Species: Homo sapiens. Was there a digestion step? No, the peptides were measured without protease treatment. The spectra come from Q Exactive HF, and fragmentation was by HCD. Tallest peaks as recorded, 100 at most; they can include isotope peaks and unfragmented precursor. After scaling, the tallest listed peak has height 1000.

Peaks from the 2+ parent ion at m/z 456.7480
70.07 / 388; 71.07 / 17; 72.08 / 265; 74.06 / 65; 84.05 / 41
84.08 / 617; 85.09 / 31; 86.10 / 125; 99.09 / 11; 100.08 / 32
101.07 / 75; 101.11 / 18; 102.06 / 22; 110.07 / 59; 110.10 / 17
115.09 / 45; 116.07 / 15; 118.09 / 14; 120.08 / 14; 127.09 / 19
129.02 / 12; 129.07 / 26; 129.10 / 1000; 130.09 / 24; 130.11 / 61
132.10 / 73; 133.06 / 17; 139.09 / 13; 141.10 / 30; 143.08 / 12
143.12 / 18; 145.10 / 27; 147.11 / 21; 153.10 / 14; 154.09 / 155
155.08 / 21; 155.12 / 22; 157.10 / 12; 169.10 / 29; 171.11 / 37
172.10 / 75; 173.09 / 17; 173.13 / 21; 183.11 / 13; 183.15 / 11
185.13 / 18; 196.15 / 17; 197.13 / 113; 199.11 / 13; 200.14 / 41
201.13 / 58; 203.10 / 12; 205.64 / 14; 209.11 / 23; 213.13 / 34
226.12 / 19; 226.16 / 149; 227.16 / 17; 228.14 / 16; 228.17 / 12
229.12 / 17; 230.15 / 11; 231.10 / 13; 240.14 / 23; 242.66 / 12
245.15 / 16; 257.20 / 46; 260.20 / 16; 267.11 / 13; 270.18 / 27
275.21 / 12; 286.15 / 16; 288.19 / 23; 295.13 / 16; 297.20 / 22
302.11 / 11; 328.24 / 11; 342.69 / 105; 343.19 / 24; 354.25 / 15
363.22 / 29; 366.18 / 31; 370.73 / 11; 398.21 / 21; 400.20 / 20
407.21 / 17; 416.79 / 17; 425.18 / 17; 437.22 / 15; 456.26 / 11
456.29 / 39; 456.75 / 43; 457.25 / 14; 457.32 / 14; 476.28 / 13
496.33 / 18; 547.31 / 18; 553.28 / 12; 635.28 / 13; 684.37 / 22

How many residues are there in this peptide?
8 amino acid residues.

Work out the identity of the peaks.
  84.08 imm. K-17
  72.08 imm. V
  86.10 imm. L/I
  342.69 y6(2+)
  132.10 y1
  110.07 imm. H
  201.13 a2
  456.75 prec(2+)
  84.05 imm. E-18
  85.09 imm. K-17 iso1
  366.18 b3
  343.19 y6(2+) iso1
  102.06 imm. E
  684.37 y6
  398.21 y7-18(2+)
  547.31 y5
  101.11 imm. K
  229.12 b2
  407.21 y7(2+)
  260.20 y2
  437.22 b4
  457.25 prec(2+) iso1
  476.28 y4
  635.28 b6-18

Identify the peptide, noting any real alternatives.
VEHASEKL 99%

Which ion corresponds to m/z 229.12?
The peak at m/z 229.12 is the ion b2, which here means the first 2 residues (VE), charge 1+.

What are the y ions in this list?
y1, y2, y4, y5, y6 and y7.